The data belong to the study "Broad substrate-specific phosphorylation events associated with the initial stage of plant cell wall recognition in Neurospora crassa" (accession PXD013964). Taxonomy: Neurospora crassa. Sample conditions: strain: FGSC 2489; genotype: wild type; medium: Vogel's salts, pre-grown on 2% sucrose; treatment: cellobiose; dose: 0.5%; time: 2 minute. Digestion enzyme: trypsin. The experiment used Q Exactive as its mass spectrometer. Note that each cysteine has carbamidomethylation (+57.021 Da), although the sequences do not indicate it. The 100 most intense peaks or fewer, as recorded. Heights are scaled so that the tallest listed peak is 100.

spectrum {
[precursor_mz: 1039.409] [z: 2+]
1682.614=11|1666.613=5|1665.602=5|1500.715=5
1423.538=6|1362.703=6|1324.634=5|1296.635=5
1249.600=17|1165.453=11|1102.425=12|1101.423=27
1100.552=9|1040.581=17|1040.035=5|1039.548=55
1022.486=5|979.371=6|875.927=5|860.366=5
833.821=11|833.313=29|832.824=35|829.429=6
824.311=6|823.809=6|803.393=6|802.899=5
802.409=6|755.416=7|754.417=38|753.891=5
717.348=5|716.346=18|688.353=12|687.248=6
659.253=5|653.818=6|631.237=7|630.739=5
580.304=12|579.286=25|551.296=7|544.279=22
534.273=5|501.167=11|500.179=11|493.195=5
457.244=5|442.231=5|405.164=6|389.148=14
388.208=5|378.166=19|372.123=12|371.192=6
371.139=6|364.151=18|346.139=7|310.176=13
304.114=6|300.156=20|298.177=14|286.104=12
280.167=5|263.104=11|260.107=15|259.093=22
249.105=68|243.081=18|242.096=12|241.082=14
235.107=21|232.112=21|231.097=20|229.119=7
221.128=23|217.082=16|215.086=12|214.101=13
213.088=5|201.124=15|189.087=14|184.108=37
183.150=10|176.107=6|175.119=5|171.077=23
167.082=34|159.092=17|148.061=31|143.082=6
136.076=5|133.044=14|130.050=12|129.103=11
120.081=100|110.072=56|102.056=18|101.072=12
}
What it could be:
1) QMEEWREECTSTDFTE - 90%
Mods: only the fixed ones; Theoretical neutral mass: 2076.8041 Da; Share of listed intensity explained: 50%; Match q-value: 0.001; Protein match: 3-oxoacyl-(Acyl-carrier-protein) reductase (NCU04592, Q1K625); Protein's organism: Neurospora crassa; Measured neutral mass: 2076.803 Da
Labelled peaks:
120.081 immonium F
249.105 y2
832.824 b13-H2O++
148.061 y1
833.313 b13-NH3++
1101.423 b8-NH3
171.077 internal TS-H2O
259.093 internal EE
232.112 a2
231.097 y2-H2O
378.166 y3-H2O
102.056 immonium E
364.151 internal TDF
243.081 b2-NH3
159.092 immonium W
217.082 internal TD
260.107 b2
241.082 internal EE-H2O
389.148 b3
189.087 internal TS
133.044 immonium C(cam)
242.096 b2-H2O
286.104 internal STD-H2O
1102.425 b8-NH3 isotope
372.123 b3-NH3
101.072 a1
130.050 y1-H2O
1682.614 b13
501.167 b4-NH3
833.821 b13-NH3++ isotope
500.179 b4-H2O
346.139 internal TDF-H2O
631.237 b9-NH3++
371.139 b3-H2O
687.248 b5-NH3
304.114 internal STD
630.739 b9-H2O++
1665.602 b13-NH3
1666.613 b13-NH3 isotope
860.366 b6
493.195 y4-H2O